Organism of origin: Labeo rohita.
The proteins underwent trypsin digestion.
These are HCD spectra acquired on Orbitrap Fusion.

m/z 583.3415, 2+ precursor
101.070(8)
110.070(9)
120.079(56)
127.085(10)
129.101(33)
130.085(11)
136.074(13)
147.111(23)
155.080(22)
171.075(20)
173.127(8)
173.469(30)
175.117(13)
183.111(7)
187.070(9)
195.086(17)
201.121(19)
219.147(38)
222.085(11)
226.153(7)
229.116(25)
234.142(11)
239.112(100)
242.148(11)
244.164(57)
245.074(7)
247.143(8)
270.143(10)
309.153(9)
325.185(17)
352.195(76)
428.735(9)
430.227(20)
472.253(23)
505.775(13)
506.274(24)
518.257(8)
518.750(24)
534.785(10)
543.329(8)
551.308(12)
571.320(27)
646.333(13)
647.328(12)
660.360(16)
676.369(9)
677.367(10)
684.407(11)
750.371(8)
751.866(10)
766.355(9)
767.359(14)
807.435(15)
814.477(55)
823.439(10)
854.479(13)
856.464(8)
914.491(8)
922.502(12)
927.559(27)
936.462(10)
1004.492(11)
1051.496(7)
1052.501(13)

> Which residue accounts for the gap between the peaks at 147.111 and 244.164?
The residue mass of proline (P) is 97.053, which matches the gap of 97.053.

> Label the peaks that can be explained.
b2 239.112, b3 352.195, y2 244.164, imm. F 120.079, y7 814.477, y1-H2O 129.101, y8 927.559, PVQFV internal 571.320, y1 147.111, PVQF internal 472.253, PVQ internal 325.185, b8 922.502, y1-NH3 130.085, b7 823.439, b6 676.369, imm. H 110.070, imm. Q 101.070, y2-H2O 226.153

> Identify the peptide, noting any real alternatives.
THLPVQFVPK
Confidence: high

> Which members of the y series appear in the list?
y1, y2, y7 and y8.

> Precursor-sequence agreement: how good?
The m/z should be 583.3400 in theory, so the error is +2.5 ppm.

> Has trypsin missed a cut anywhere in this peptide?
None.